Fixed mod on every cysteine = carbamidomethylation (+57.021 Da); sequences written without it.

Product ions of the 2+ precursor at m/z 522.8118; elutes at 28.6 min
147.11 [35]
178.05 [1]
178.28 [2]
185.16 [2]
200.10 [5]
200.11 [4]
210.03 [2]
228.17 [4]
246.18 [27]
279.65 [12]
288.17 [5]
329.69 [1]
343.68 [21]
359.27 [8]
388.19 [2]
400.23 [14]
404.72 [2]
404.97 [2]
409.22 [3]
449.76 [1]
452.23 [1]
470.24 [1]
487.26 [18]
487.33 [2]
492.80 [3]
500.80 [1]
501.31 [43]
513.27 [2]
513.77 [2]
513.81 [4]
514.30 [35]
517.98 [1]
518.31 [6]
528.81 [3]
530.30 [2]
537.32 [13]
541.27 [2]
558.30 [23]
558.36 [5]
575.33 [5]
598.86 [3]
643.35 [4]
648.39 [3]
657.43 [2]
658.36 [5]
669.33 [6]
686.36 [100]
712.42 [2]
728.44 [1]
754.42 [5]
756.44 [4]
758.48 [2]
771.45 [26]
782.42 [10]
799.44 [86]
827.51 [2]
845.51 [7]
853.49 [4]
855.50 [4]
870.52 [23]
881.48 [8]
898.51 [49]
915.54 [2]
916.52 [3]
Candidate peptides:
#1 (+43.01)-RSTVAQLVK: moderate
Fragment ions: 147.11 y1, 200.10 AQ internal, 200.11 b1, 228.17 y2-H2O, 246.18 y2, 279.65 b5++, 343.68 b6++, 359.27 y3, 388.19 b3, 400.23 b7++, 449.76 b8++, 470.24 b4-NH3, 487.26 b4, 487.33 y4, 513.81 parent-H2O++, 514.30 parent-NH3++, 530.30 a5, 541.27 b5-NH3, 558.30 b5, 558.36 y5, 657.43 y6, 658.36 a6, 669.33 b6-NH3, 686.36 b6, 758.48 y7, 771.45 a7, 782.42 b7-NH3, 799.44 b7, 845.51 y8, 870.52 a8, 881.48 b8-NH3, 898.51 b8

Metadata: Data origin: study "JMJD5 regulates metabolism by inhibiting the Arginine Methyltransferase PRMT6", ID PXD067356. Species listed for the study: Homo sapiens and Mus musculus. Enzyme: trypsin. Setup: Orbitrap Fusion Lumos, HCD.